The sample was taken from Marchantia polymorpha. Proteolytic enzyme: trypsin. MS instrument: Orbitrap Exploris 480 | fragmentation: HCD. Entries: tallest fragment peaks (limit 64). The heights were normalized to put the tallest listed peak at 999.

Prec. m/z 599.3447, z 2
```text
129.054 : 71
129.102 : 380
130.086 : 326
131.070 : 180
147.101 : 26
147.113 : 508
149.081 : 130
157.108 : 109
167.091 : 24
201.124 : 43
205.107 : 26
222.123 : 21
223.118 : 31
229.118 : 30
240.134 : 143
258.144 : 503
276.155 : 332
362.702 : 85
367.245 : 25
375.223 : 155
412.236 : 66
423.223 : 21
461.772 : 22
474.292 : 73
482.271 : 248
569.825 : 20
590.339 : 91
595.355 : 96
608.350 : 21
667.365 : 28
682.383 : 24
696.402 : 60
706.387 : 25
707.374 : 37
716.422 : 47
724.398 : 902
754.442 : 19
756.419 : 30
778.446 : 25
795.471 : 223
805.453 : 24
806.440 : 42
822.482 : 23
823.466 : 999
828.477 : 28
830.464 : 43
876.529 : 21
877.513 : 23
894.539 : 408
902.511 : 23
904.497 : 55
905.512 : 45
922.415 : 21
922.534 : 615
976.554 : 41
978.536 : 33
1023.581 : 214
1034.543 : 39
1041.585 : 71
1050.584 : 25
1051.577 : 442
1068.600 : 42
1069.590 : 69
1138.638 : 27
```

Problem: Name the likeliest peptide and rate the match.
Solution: RPLDLEVVEK (high)

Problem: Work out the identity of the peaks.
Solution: 147.113 y_1 | 276.155 y_2 | 375.223 y_3 | 474.292 y_4 | 716.422 y_6 | 1041.585 y_9 | 367.245 b_3 | 482.271 b_4 | 595.355 b_5 | 724.398 b_6 | 362.702 b_6(2+) | 823.466 b_7 | 412.236 b_7(2+) | 922.534 b_8 | 461.772 b_8(2+) | 1051.577 b_9 | 129.102 y_1-H2O | 130.086 y_1-NH3 | 258.144 y_2-H2O | 706.387 b_6-H2O | 707.374 b_6-NH3 | 805.453 b_7-H2O | 806.440 b_7-NH3 | 905.512 b_8-NH3 | 1034.543 b_9-NH3 | 696.402 a_6 | 795.471 a_7 | 894.539 a_8 | 1023.581 a_9 | 590.339 parent-H2O(2+) | 201.124 int LD-CO | 229.118 int LD | 667.365 int PLDLEV